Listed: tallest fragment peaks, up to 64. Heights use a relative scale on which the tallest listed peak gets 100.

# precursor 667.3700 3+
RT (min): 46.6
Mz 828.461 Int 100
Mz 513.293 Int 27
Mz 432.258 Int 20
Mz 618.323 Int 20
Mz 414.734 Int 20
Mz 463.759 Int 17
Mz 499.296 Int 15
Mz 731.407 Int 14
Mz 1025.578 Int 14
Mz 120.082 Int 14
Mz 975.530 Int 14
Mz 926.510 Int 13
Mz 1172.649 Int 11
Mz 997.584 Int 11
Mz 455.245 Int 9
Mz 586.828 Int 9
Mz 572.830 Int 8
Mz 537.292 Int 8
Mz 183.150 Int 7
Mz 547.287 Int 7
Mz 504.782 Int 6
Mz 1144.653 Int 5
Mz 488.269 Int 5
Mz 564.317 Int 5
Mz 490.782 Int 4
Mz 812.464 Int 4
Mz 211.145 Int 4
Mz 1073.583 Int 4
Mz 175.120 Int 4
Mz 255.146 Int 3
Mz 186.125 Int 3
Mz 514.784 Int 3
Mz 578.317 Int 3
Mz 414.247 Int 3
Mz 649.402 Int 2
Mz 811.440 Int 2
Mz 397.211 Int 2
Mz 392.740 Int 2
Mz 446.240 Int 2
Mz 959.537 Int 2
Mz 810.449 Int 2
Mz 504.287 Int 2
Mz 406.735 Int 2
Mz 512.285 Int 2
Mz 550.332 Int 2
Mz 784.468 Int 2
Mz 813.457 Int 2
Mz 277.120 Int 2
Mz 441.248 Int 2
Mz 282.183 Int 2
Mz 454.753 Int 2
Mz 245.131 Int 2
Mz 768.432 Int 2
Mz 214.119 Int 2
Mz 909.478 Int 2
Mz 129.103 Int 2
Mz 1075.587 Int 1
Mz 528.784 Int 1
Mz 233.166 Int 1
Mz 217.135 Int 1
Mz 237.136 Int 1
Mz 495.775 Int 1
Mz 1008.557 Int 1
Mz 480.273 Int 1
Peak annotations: 175.120 -> y1 +R, 432.258 -> y4 +GTV, 547.287 -> y5 +D, 618.323 -> y6 +A, 731.407 -> y7 +L, 828.461 -> y8 +P, 414.734 -> y8(2+), 975.530 -> y9 +F, 488.269 -> y9(2+), 414.247 -> b3 +KER, 812.464 -> b7, 406.735 -> b7(2+), 926.510 -> b8 +N, 463.759 -> b8(2+), 1025.578 -> b9 +V, 513.293 -> b9(2+), 1172.649 -> b10 +F, 586.828 -> b10(2+), 810.449 -> y8-H2O, 811.440 -> y8-NH3, 909.478 -> b8-NH3, 454.753 -> b8-H2O(2+), 455.245 -> b8-NH3(2+), 1008.557 -> b9-NH3, 504.287 -> b9-H2O(2+), 504.782 -> b9-NH3(2+), 578.317 -> b10-NH3(2+), 784.468 -> a7, 997.584 -> a9, 1144.653 -> a10, 183.150 -> int. PL-CO, 186.125 -> int. NV-CO, 211.145 -> int. PL, 214.119 -> int. NV, 217.135 -> int. FP-CO, 245.131 -> int. FP, 282.183 -> int. PLA, 397.211 -> int. PLAD, 120.082 -> imm F
Peptide: KERPTSLNVFPLADGTVR
Estimated probability: 99%
Could also be: nothing close
Formula: C88H146N26O27 | Error: +1.5 ppm | Matched intensity: 83% | Bond coverage: 10 of 17 | Observed mass: 1999.088 Da | Residues whose order the peaks leave open: K1-R3, P4-L7, G15-V17

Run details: Taxon: Homo sapiens. The proteins had been digested by trypsin. How were the ions fragmented? By HCD.